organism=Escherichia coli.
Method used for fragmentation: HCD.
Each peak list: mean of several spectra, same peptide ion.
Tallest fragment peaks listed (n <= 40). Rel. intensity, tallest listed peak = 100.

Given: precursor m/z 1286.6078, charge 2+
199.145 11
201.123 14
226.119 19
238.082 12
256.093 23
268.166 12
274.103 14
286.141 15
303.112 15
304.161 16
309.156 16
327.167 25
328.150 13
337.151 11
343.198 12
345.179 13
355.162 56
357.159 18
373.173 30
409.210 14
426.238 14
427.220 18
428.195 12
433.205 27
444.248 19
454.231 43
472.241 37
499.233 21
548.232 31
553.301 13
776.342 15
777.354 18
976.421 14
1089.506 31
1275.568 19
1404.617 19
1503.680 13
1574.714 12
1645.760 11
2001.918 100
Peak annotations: 199.145 is internal VV, 256.093 is b3-H2O+, 274.103 is b3+, 303.112 is internal C[Carbamidomethyl]AA, 304.161 is y2+, 343.198 is internal GSVV, 345.179 is a4+, 355.162 is b4-H2O+, 357.159 is internal PVC[Carbamidomethyl], 373.173 is b4+, 428.195 is internal PVC[Carbamidomethyl]A, 433.205 is y3+, 444.248 is a5+, 454.231 is b5-H2O+, 472.241 is b5+, 499.233 is internal PVC[Carbamidomethyl]AA, 548.232 is y4+, 553.301 is b6-H2O+, 776.342 is y6+, 976.421 is y8+, 1089.506 is y9+, 1275.568 is y11+, 1404.617 is y12+, 1503.680 is y13+, 1574.714 is y14+, 1645.760 is y15+, 2001.918 is y18+
Leading candidate: EGSVVVPVC[Carbamidomethyl]AAVEADIAELDDEER - confident
Calculated mass: 2571.2010 Da
Protein match: Ribosome-binding ATPase YchF (ychF, P0ABU2)
Position in protein: 229-252
Order taken from the database: E1-S3, P7-C9, A14-D15, A17-E18, L19-D20, E23-R24